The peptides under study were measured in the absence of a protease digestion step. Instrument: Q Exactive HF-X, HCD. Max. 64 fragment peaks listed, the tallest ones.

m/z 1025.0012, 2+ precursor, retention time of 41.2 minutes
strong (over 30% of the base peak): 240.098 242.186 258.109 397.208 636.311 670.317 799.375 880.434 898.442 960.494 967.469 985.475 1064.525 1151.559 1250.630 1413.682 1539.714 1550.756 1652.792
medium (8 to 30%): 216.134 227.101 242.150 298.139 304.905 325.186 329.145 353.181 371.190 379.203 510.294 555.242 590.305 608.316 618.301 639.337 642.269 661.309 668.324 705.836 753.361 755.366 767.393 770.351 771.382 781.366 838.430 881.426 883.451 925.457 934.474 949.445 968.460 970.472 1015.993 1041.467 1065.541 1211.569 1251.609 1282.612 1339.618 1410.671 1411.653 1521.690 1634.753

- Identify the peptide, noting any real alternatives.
  EQLQHYVSPEAGAEIKSY
Estimated confidence: 99%

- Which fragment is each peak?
  397.21: y3+; 898.44: b7+; 799.38: b6+; 985.48: b8+; 1539.71: b14+; 258.11: b2+; 967.47: y9+; 1151.56: y11+; 636.31: b5+; 1064.53: y10+; 242.19: int. IK; 1413.68: y13+; 880.43: b7-H2O+; 1652.79: b15+; 240.10: b2-H2O+; 670.32: b12++; 1250.63: y12+; 1550.76: y14+; 608.32: a5+; 1282.61: b11+; 371.19: b3+; 781.37: b6-H2O+; 771.38: a6+; 618.30: b5-H2O+; 353.18: b3-H2O+; 555.24: int. PEAGAE; 1015.99: parent-H2O++; 1211.57: b10+; 510.29: y4+; 705.84: b13++; 1521.69: b14-H2O+; 968.46: b8-NH3+; 934.47: b17++; 1410.67: b13+; 925.46: b17-H2O++; 881.43: b7-NH3+; 838.43: y8+; 770.35: b14++; 379.20: y3-H2O+; 639.34: y5+; 329.15: int. EAGA; 242.15: int. QL; 227.10: int. PE; 1339.62: b12+; 216.13: int. KS; 298.14: int. PEA; 767.39: y7+; 661.31: b12-H2O++

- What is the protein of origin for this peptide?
  Pupal cuticle protein Edg-78E (HERILL_LOCUS5061, A0A7R8YTR8), residues 17 to 34.

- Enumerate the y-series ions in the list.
  y3, y4, y5, y7, y8, y9, y10, y11, y12, y13 and y14.

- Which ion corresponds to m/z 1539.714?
  It is b14+ at m/z 1539.714: the first 14 residues (EQLQHYVSPEAGAE), charge 1+.